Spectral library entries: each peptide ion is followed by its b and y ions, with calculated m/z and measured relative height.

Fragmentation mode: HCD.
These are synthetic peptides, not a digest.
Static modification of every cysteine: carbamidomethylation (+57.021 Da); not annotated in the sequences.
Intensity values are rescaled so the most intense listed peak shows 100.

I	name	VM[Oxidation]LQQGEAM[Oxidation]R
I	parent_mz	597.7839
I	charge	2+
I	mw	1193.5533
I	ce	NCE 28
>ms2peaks
175.119 = 6 y1
247.111 = 100 b2
290.131 = 1 y5^2+
322.154 = 4 y2
354.161 = 1 y6^2+
360.195 = 25 b3
393.191 = 13 y3
418.190 = 3 y7^2+
474.732 = 8 y8^2+
488.254 = 12 b4
522.234 = 5 y4
548.250 = 23 y9^2+
579.255 = 44 y5
616.312 = 7 b5
673.334 = 1 b6
707.314 = 41 y6
802.376 = 2 b7
835.373 = 31 y7
873.413 = 1 b8
948.457 = 63 y8
1020.449 = 1 b9
1095.492 = 1 y9

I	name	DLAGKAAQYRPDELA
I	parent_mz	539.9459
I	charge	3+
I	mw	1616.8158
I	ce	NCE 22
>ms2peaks
203.139 = 6 y2
229.118 = 11 b2
300.155 = 2 b3
537.788 = 3 b10^2+
643.828 = 3 b12^2+
659.841 = 5 y12^2+
695.360 = 40 y13^2+
708.349 = 100 b13^2+
751.902 = 2 y14^2+
764.891 = 62 b14^2+

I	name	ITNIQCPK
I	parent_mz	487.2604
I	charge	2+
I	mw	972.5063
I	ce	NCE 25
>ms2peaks
147.113 = 1 y1
215.139 = 35 b2
244.166 = 6 y2
323.173 = 1 y5^2+
329.182 = 11 b3
380.195 = 5 y6^2+
404.196 = 13 y3
430.718 = 13 y7^2+
442.266 = 3 b4
532.255 = 29 y4
570.325 = 1 b5
645.339 = 21 y5
730.355 = 1 b6
759.382 = 100 y6
860.429 = 57 y7

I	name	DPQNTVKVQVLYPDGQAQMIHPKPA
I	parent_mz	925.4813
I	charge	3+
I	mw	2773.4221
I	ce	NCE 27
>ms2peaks
187.108 = 45 y2
315.203 = 17 y3
412.255 = 28 y4
549.314 = 27 y5
555.301 = 32 b10^2+
589.311 = 11 y11^2+
611.843 = 22 b11^2+
655.305 = 16 b6
693.375 = 27 b12^2+
695.351 = 100 y13^2+
776.882 = 21 y14^2+
992.535 = 21 y9
1109.595 = 22 b10
1182.094 = 22 b21^2+
1222.679 = 38 b11
1385.742 = 17 b12
1389.694 = 58 y13

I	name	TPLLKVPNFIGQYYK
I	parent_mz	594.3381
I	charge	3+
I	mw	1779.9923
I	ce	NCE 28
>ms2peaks
147.113 = 9 y1
199.108 = 25 b2
310.176 = 11 y2
312.192 = 14 b3
326.723 = 1 b6^2+
329.663 = 1 y5^2+
375.250 = 3 b7^2+
386.205 = 9 y6^2+
425.276 = 7 b4
432.271 = 9 b8^2+
459.740 = 3 y7^2+
473.239 = 9 y3
505.805 = 20 b9^2+
553.371 = 5 b5
562.347 = 6 b10^2+
565.287 = 26 y9^2+
590.858 = 1 b11^2+
601.298 = 4 y4
614.822 = 5 y10^2+
652.439 = 15 b6
654.887 = 4 b12^2+
658.320 = 100 y5
678.869 = 18 y11^2+
735.411 = 33 y12^2+
736.419 = 7 b13^2+
771.404 = 39 y6
791.953 = 37 y13^2+
817.951 = 1 b14^2+
840.480 = 15 y14^2+
863.535 = 6 b8
918.472 = 14 y7
1010.603 = 10 b9
1032.515 = 5 y8
1123.687 = 1 b10
1129.568 = 35 y9
1180.709 = 1 b11
1228.636 = 6 y10
1308.767 = 1 b12
1356.731 = 1 y11